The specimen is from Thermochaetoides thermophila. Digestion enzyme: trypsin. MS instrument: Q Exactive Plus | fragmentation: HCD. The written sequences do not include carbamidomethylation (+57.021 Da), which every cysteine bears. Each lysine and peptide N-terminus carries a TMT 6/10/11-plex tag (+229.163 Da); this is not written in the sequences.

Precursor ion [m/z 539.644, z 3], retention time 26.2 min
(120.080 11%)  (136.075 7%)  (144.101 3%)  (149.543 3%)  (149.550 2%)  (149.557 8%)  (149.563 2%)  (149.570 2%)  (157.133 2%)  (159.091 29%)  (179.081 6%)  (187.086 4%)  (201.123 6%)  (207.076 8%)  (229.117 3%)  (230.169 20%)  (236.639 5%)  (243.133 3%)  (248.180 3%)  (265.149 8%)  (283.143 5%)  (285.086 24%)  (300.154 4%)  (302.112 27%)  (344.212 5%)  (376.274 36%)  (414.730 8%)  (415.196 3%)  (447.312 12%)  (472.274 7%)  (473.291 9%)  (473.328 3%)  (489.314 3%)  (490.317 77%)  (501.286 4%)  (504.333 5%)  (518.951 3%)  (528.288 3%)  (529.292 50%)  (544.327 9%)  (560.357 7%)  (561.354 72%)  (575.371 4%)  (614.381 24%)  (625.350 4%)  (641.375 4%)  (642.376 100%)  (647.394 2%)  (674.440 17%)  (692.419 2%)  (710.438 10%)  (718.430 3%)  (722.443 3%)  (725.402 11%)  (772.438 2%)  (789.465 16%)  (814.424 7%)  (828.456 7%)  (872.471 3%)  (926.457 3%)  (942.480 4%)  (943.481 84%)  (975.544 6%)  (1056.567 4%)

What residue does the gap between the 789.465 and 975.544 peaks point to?
The match is tryptophan (W): gap 186.079, residue mass 186.079.

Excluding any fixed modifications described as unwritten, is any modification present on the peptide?
Modifications to report: none.

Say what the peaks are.
159.091 [imm W], 201.123 [DL-CO internal], 229.117 [DL internal], 230.169 [cleaved tag], 300.154 [DLA internal], 302.112 [WD internal], 344.212 [b1], 376.274 [y1], 415.196 [IWD internal], 472.274 [b2], 473.291 [y2-NH3], 490.317 [y2], 529.292 [b3], 544.327 [y3-NH3], 561.354 [y3], 614.381 [a4], 625.350 [b4-NH3], 642.376 [b4], 674.440 [y4], 772.438 [y5-NH3], 789.465 [y5], 828.456 [b5], 926.457 [b6-NH3], 943.481 [b6], 975.544 [y6], 1056.567 [b7]

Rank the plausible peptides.
NQGIWDLANK
Assignment confidence: 99%
Could also be: none

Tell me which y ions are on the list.
y1, y2, y3, y4, y5 and y6.

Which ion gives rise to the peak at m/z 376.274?
The peak at m/z 376.274 is y1: the last residue (K), charge 1+.

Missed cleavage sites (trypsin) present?
No.

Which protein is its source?
Amine oxidase domain-containing protein (CTHT_0057670, G0SCL6, Chaetomium thermophilum), residues 327 to 336.